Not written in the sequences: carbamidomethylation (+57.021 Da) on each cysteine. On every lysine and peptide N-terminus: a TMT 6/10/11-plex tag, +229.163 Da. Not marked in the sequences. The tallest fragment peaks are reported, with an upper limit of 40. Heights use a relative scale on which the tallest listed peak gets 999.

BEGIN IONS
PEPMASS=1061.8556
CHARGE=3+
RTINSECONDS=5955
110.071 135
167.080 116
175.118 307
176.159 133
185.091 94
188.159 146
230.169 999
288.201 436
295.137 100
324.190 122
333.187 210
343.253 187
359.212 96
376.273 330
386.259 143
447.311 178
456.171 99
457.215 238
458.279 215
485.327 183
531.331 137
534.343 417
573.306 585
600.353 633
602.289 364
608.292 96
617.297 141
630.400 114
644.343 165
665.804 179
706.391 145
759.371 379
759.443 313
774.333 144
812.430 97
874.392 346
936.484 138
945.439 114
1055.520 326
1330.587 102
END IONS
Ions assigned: cleaved tag at 230.17, b3 at 573.31, y3 at 534.34, b5 at 759.37, b6 at 874.39, y1 at 376.27, b2 at 458.28, b1 at 343.25, b11 2+ at 665.80, y2 at 447.31, b4 at 644.34, y5 at 706.39, y7 at 936.48, b7 at 945.44, b10 2+ at 608.29
Suggested sequence: LDDAN[Deamidated]DAGGRN[Deamidated]STECTLILTEGDSAK
Reliability: 0.45
Next best: LDDAN[Deamidated]DAGGRNSTECTLILTEGDSAK with an M+1 precursor (0.40)
Protein: DNA topoisomerase 2-alpha (TOP2A, P11388)

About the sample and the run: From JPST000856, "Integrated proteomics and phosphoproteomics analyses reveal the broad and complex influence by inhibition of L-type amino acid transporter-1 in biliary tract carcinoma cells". The sample comes from Homo sapiens. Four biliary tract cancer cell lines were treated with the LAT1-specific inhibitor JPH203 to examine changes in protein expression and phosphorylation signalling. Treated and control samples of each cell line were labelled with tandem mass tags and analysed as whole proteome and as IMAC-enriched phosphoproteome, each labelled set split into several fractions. The peptides come from proteins digested with trypsin. The experiment used Q Exactive as its mass spectrometer.